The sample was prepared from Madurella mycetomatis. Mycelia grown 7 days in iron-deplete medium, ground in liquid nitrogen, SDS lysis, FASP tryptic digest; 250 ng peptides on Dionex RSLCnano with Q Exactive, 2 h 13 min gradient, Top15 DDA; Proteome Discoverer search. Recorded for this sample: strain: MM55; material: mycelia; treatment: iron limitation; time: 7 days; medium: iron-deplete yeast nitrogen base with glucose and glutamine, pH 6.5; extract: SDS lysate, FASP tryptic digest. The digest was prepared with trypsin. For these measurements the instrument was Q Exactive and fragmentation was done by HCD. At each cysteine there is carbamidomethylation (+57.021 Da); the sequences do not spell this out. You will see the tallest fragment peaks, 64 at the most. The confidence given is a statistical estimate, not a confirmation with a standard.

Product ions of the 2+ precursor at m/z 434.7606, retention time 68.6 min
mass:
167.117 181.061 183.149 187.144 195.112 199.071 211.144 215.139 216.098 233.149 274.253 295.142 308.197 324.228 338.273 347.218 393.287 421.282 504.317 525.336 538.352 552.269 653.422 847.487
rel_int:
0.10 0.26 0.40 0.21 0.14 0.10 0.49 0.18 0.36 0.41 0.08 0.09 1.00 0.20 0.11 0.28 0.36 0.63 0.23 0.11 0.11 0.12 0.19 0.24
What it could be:
1. IPLPSQLT 95%
Formula: C40H69N9O12
Theoretical neutral mass: 867.5066 Da
Bonds covered: 4 of 7
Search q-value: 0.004
Protein: Serine/threonine-protein phosphatase (MMYC01_201584, A0A175WBM4)
Taxon: Madurella mycetomatis
Observed mass: 867.507 Da
Specificity: one end was not made by the enzyme
Matched peaks: 183.149 -> a2, 211.144 -> b2, 215.139 -> y2-H2O, 233.149 -> y2, 308.197 -> PLP internal, 324.228 -> b3, 393.287 -> a4, 421.282 -> b4